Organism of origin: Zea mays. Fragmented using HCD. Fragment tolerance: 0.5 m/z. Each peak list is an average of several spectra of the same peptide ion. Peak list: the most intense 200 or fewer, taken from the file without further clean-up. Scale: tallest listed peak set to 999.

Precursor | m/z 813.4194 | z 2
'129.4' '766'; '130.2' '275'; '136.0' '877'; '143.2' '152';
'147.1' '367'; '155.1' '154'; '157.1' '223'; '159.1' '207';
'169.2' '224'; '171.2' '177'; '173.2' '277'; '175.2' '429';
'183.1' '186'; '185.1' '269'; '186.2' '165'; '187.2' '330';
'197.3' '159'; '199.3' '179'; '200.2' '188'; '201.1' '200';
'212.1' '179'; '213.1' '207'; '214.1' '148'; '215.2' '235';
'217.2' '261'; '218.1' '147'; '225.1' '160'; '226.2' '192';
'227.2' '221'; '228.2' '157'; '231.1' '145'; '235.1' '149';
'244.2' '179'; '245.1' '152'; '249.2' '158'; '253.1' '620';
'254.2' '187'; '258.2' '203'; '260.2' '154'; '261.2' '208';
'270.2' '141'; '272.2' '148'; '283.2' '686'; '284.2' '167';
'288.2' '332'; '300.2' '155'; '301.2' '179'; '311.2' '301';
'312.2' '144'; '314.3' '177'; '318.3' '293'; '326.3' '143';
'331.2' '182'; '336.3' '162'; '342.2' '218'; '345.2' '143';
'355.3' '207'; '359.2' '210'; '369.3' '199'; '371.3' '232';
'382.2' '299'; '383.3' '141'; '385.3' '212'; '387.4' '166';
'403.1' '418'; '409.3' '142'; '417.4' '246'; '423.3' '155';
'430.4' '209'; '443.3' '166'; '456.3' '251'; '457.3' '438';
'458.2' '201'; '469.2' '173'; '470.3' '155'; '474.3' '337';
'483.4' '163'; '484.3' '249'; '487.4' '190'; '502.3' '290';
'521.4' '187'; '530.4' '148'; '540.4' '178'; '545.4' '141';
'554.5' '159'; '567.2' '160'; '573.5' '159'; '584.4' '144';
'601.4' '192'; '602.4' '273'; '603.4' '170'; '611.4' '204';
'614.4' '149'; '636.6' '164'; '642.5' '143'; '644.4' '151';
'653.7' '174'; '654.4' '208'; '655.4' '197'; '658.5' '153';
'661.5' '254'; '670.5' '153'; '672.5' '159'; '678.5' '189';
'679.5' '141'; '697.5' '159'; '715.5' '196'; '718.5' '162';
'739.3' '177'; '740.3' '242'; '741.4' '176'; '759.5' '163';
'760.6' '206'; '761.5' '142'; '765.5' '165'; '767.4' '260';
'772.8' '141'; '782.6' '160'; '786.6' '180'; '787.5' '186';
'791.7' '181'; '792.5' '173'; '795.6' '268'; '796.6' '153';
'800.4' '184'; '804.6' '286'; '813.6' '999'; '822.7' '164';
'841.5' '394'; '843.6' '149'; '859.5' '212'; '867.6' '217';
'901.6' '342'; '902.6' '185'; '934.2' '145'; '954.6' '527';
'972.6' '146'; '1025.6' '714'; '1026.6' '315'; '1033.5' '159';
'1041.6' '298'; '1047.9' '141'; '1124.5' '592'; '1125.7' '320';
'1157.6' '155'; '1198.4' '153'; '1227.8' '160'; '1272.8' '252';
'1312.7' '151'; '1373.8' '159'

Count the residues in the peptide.
It has 15 residues.

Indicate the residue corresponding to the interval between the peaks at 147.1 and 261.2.
For a gap of 114.1, the match is asparagine (N), with residue mass 114.0.

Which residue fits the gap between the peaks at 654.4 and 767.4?
Measured gap 113.0 versus residue mass 113.1: a match to leucine or isoleucine (L/I).

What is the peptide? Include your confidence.
- DHTDANIVVMLVGNK 0.99

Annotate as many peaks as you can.
y1 147.1, a2 225.1, b2-18 235.1, b2 253.1, y2 261.2, y3-18 300.2, y3 318.3, a3 326.3, y4 417.4, b4 469.2, y5 530.4, b5 540.4, b6 654.4, y6 661.5, y7 760.6, b7 767.4, p-18^2+ 804.6, y8 859.5, y9 972.6, y11 1157.6, y12 1272.8, y13 1373.8

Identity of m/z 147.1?
The peak at m/z 147.1 belongs to y1, i.e. the last residue (K), charge 1+.

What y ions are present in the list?
y1, y2, y3, y4, y5, y6, y7, y8, y9, y11, y12 and y13.